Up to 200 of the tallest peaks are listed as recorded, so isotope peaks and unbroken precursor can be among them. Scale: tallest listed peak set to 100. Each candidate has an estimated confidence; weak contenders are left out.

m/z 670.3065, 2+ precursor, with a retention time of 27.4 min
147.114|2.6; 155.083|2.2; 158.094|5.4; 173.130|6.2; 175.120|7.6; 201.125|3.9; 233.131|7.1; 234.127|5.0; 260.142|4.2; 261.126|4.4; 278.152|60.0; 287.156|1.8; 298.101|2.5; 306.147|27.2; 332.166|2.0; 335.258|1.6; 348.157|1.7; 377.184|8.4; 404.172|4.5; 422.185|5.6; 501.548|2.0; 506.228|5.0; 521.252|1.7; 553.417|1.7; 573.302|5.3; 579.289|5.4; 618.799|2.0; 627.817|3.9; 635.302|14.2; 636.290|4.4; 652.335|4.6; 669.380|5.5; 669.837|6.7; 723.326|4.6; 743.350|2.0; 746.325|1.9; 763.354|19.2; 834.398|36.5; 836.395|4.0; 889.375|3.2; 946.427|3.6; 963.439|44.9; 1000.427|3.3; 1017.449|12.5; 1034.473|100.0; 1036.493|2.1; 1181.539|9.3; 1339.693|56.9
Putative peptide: (cam)-TFAEAQNVC(cam)SR - 80%
Measured neutral mass: 1338.598 Da
Matched peaks:
| m/z | ion |
|---|---|
| 175.120 | y1 +R |
| 422.185 | y3 +C(cam)S |
| 521.252 | y4 +V |
| 635.302 | y5 +N |
| 763.354 | y6 +Q |
| 834.398 | y7 +A |
| 963.439 | y8 +E |
| 1034.473 | y9 +A |
| 1181.539 | y10 +F |
| 306.147 | b2 +(cam)-TF |
| 377.184 | b3 +A |
| 506.228 | b4 +E |
| 158.094 | y1-NH3 |
| 404.172 | y3-H2O |
| 746.325 | y6-NH3 |
| 1017.449 | y9-NH3 |
| 278.152 | a2 |
| 348.157 | int. FAE |

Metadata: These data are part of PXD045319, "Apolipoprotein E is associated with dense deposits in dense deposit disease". Biological source: Homo sapiens. Sample details: material: laser-microdissected glomeruli (FFPE kidney biopsy); clinical group: C3 glomerulonephritis. Digest: trypsin.